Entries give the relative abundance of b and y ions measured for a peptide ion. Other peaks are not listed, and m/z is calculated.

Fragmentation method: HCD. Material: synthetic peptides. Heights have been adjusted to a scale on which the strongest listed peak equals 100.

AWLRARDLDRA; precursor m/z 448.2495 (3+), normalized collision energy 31
246.16 50 y2
258.12 50 b2
435.24 75 b7^2+
474.27 50 y4
549.30 100 b9^2+

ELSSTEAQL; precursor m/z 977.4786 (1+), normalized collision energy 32
243.13 100 b2
260.16 35 y2
330.17 24 b3
331.20 18 y3
417.20 7 b4
460.24 5 y4
518.25 17 b5
647.29 25 b6
718.33 25 b7
735.35 8 y7
846.38 6 b8

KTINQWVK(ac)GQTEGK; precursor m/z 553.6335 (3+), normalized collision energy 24
147.11 2 y1
204.13 5 y2
333.18 2 y3
343.23 4 b3
386.21 29 b6^2+
395.21 32 y7^2+
434.22 8 y4
435.75 5 b7^2+
444.74 15 y8^2+
457.28 2 b4
520.80 9 b8^2+
537.78 9 y9^2+
562.28 5 y5
585.34 25 b5
619.30 80 y6
658.83 1 y11^2+
663.86 2 b11^2+
771.41 41 b6
789.41 100 y7
870.48 27 b7
888.48 32 y8
1040.59 4 b8
1074.56 2 y9